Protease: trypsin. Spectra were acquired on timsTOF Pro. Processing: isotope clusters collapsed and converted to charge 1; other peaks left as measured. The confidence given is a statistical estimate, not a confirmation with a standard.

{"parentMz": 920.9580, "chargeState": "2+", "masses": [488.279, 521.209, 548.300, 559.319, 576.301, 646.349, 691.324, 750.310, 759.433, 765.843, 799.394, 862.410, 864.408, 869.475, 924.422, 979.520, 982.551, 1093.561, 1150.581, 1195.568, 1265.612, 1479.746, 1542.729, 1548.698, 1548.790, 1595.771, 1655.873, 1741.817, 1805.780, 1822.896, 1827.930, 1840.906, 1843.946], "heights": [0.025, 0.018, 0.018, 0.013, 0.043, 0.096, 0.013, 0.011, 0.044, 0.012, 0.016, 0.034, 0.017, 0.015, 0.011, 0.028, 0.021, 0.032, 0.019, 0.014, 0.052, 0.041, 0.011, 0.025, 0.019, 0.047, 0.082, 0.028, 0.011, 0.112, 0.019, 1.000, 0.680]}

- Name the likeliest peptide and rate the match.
  VFDK(+86.04)DGNGYISAAELR
Chance of being right: 90%
Not ruled out: n/a

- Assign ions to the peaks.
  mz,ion
1840.906,parent
646.349,y6
1265.612,y12
759.433,y7
576.301,b4
1479.746,y13
1093.561,y10
1741.817,y15
979.520,y9
488.279,y4
1150.581,y11
1195.568,b10
559.319,y5
691.324,b5